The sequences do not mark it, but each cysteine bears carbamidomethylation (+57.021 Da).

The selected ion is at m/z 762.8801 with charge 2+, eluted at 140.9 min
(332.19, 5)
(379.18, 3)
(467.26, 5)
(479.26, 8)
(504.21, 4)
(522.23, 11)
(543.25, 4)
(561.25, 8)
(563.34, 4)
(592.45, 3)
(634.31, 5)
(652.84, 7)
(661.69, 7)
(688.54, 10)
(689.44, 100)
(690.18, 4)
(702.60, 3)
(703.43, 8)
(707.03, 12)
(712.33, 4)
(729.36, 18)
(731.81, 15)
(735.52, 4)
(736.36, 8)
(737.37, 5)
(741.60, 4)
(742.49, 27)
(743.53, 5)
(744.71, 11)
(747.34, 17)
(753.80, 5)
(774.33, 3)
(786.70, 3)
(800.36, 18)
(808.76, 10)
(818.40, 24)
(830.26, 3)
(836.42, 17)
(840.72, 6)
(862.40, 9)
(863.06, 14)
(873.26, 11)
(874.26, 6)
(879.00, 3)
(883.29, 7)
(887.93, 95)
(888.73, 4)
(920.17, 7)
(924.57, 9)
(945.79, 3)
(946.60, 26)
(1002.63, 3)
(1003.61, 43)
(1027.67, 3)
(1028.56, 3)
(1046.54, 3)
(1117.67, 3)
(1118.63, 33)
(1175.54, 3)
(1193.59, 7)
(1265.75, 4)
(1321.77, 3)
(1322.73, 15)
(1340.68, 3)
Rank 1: TTGFDGWAPLFFR[Label:13C(6)15N(4)] [secure, 99%]
Chemical formula: C68[13C]6H99N13[15N]4O18
Calculated monoisotopic mass: 1523.7437 Da
Mass error: +1.3 ppm
Matched intensity: 51%
Cleavages seen: 10 of 12
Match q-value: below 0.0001
Organism: Staphylococcus aureus
Order taken from the database: W7-A8
Peaks accounted for: 332.19 is y2 | 479.26 is y3 | 592.45 is y4 | 689.44 is y5 | 946.60 is y7 | 1003.61 is y8 | 1118.63 is y9 | 1265.75 is y10 | 1322.73 is y11 | 522.23 is b5 | 836.42 is b8 | 1046.54 is b10 | 1193.59 is b11 | 1340.68 is b12 | 742.49 is y6-H2O | 703.43 is y12-H2O++ | 504.21 is b5-H2O | 561.25 is b6-H2O | 747.34 is b7-H2O | 818.40 is b8-H2O | 1028.56 is b10-H2O | 1175.54 is b11-H2O | 379.18 is a4

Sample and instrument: The specimen is from Staphylococcus aureus subsp. aureus str. Newman. Digest: trypsin. MS2 fragmentation method: CID. Expect fragment mass errors of up to 0.5 m/z.